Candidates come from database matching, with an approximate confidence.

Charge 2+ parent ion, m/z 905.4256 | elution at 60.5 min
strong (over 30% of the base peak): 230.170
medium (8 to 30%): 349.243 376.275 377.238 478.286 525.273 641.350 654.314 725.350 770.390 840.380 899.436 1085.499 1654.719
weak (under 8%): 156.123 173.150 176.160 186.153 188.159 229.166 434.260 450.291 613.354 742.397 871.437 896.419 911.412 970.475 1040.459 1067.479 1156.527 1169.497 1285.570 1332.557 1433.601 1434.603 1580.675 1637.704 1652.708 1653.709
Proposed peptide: (+229.16)-FTYEEADAEC(+45.99)K(+229.16)
P(correct): 99%
PTMs: a TMT 6/10/11-plex tag on the N-terminus, methylthio (MMTS) blocking on C10 and a TMT 6/10/11-plex tag on K11
Chemical formula: C73[13C]8H122N14[15N]2O26S2
Calculated mass: 1808.8367 Da
Explained intensity: 83%
Cleavages seen: 10 of 10
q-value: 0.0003
Measured neutral mass: 1808.837 Da
Ion assignments: 230.170: cleaved tag, 349.243: a1, 376.275: y1, 377.238: b1, 450.291: a2, 478.286: b2, 525.273: y2, 613.354: a3, 641.350: b3, 654.314: y3, 725.350: y4, 742.397: a4, 770.390: b4, 840.380: y5, 871.437: a5, 896.419: precursor-H2O²⁺, 899.436: b5, 911.412: y6, 970.475: b6, 1040.459: y7, 1067.479: b7-H2O, 1085.499: b7, 1156.527: b8, 1169.497: y8, 1285.570: b9, 1332.557: y9, 1433.601: y10

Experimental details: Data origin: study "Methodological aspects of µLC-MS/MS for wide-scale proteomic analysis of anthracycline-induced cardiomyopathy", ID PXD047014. Biological source: Oryctolagus cuniculus. Proteins were proteolysed with trypsin. Instrument: Q Exactive; fragmentation: HCD.